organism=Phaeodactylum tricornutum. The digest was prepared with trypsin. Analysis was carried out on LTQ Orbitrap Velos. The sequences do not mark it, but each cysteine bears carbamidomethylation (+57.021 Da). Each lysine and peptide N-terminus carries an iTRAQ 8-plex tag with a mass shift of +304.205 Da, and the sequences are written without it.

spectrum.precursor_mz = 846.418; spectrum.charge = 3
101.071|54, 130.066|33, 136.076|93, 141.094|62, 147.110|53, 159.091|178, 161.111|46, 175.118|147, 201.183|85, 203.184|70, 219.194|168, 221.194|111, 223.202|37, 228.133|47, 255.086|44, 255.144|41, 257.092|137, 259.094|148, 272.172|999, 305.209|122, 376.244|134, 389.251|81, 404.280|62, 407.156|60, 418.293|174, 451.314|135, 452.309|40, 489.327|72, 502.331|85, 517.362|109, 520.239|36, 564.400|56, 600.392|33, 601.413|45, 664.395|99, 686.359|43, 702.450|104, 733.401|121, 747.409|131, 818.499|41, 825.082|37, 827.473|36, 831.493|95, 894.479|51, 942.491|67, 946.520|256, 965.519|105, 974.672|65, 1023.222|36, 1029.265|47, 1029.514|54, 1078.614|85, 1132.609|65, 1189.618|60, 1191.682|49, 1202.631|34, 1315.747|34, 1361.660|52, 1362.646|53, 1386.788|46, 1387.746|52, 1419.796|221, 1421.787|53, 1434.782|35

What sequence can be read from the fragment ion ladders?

Given a precursor m/z of 846.418 and a charge of 3+, the neutral mass equals 2536.232 Da.

Here is the y series, read from the C-terminus and starting from water plus a proton (19.018):
y1 175.118: +156.100 = R
y3 389.251: +214.133 = perhaps L/I + T (order unknown)
y4 502.331: +113.080 = L/I
y5 601.413: +99.082 = V
y6 702.450: +101.037 = T
y7 831.493: +129.043 = E
y8 946.520: +115.027 = D
y9 1132.609: +186.089 = W
y10 1189.618: +57.009 = G
y12 1361.660: +172.042 = perhaps D + G (order unknown)
MH+ exceeds the last y ion by 1175.58, corresponding to a stretch that the mass alone does not identify

Start at 1.007 (a proton) and follow the b series from the N-terminus:
b1 418.293: +417.286 = L/I with the terminal +304.21
b2 517.362: +99.069 = V
b3 664.395: +147.033 = M(+15.99)
b4 827.473: +163.078 = Y
b5 942.491: +115.018 = D
b6 1029.514: +87.023 = S

Between the cleavages of b 1029.514 and y 1361.660, by the precursor mass: 147.07 = F

Partial sequence: LVM[+15.9949]YDSF{172.042}GWDETVL{214.133}R. Each L may be isoleucine.

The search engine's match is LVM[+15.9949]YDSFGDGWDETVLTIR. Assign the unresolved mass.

The gap of 172.042 is GD, calculated 172.048.
The gap of 214.133 is TI, calculated 214.132.
Peptide mass: 2536.246 Da (calculated).

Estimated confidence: confident
Interpreted peaks: imm(Y) = 136.076, imm(W) = 159.091, y1 = 175.118, y3 = 389.251, int(DSFG) = 407.156, b1 = 418.293, y4 = 502.331, b2 = 517.362, y5 = 601.413, b3 = 664.395, y6 = 702.450, b4 = 827.473, y7 = 831.493, b5 = 942.491, y8 = 946.520, b6-CH4SO = 965.519, b6 = 1029.514, y9 = 1132.609, y10 = 1189.618, y12 = 1361.660